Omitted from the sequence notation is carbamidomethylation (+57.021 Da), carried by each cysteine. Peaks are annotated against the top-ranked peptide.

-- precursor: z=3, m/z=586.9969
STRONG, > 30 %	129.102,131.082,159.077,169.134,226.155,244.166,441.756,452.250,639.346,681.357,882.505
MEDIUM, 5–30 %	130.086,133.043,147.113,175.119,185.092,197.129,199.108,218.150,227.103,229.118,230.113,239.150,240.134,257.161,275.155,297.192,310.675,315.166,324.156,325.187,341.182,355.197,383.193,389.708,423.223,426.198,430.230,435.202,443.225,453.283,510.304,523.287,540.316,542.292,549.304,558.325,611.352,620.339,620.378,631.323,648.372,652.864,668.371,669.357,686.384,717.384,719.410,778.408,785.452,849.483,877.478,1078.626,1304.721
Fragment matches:
882.505  y8
681.357  b7
129.102  y1-18
159.077  b2
244.166  y2
226.155  y2-18
639.346  int. PVQKGE
441.756  y8(2+)
169.134  int. PV-28
131.082  a2
452.250  int. PKPE
686.384  y6
549.304  int. PKPEP
877.478  b9
230.113  b3
648.372  int. PKPEPV
147.113  y1
558.325  y5
785.452  y7
430.230  y4
325.187  int. PVQ
197.129  int. PV
227.103  int. PE
389.708  b8(2+)
324.156  int. PEP
130.086  y1-17
240.134  int. AAP
669.357  y6-17
423.223  int. PEPV
453.283  int. PVQK
443.225  int. QKGE
341.182  b7(2+)
1078.626  y10
199.108  int. PE-28
668.371  y6-18
297.192  int. APK
652.864  y12(2+)
315.166  int. KGE
1304.721  y12
355.197  y3-18
540.316  y5-18
510.304  int. PVQKG
849.483  a9
778.408  b8
257.161  int. QK
Best match: SAAPKPEPVPVQKGEPK
Certainty: 0.99
Modifications: none; Monoisotopic mass: 1757.9676 Da; Share of listed intensity explained: 84%; Taxon: Homo sapiens; Order not fixed by the main ion series: S1-A2, P4-K5, P6-E7, G14-E15

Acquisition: Species sampled: Homo sapiens. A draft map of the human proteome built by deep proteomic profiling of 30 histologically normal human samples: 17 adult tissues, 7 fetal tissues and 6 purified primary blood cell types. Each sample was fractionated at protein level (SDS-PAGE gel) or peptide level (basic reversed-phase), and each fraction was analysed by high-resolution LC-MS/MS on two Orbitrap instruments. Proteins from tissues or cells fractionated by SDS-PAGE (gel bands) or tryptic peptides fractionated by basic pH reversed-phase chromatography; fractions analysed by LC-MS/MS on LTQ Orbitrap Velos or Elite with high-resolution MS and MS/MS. Acquired with HCD fragmentation.